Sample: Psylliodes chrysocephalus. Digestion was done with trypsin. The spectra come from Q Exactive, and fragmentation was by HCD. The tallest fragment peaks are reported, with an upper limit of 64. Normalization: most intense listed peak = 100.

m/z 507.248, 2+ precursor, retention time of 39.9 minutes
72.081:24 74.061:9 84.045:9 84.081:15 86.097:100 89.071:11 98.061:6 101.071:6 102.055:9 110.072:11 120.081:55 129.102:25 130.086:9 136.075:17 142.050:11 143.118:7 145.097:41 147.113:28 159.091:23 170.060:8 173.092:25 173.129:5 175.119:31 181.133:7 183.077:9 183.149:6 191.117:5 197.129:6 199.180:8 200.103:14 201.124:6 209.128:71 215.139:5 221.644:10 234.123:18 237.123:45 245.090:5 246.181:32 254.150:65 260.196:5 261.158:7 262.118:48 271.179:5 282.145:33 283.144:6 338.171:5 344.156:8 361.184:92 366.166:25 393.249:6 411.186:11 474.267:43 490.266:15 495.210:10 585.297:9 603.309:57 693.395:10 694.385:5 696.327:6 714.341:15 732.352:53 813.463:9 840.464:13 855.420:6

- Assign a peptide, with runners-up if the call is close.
  1) PPSEEVAER [95%]

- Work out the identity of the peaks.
  immonium V	72.081
immonium E-H2O	84.045
immonium E	102.055
y1+	175.119
a3+	254.150
b3+	282.145
b4+	411.186
y4+	474.267
y5-H2O+	585.297
y5+	603.309
y6-H2O+	714.341
y6+	732.352